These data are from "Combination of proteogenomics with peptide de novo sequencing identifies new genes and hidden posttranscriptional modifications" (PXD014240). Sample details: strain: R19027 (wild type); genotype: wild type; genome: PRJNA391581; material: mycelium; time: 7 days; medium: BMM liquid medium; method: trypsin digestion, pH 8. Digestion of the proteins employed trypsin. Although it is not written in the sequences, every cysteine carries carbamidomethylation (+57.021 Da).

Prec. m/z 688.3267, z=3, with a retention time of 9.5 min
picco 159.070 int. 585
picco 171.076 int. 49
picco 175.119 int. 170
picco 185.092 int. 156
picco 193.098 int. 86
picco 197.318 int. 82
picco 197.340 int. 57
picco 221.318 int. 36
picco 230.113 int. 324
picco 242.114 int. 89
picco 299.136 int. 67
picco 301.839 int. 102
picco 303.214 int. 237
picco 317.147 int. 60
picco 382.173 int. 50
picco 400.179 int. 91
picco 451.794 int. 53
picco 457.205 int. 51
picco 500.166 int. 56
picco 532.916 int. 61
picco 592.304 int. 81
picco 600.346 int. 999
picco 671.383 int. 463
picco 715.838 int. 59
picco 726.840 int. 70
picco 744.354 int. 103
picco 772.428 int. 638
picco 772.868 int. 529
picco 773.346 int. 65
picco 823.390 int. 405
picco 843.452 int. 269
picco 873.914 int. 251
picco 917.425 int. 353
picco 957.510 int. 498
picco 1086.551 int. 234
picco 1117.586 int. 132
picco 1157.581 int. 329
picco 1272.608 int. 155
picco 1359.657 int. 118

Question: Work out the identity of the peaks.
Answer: y1 +R = 175.119, y2 +K = 303.214, y5 +PAE = 600.346, y6 +A = 671.383, y7 +T = 772.428, y9 +NA = 957.510, y10 +E = 1086.551, y11 +A = 1157.581, y12 +D = 1272.608, y13 +S = 1359.657, y14(2+) +A = 715.838, y15(2+) +G = 744.354, y16(2+) +G = 772.868, y17(2+) +T = 823.390, y18(2+) +T = 873.914, y19(2+) +S = 917.425, b3 +SAA = 230.113, b4 +S = 317.147, b4-H2O = 299.136, b5-H2O = 400.179, b10-H2O = 773.346

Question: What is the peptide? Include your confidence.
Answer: SAASTTGGASDAENATAPAEKR
Conf.: firm, 99%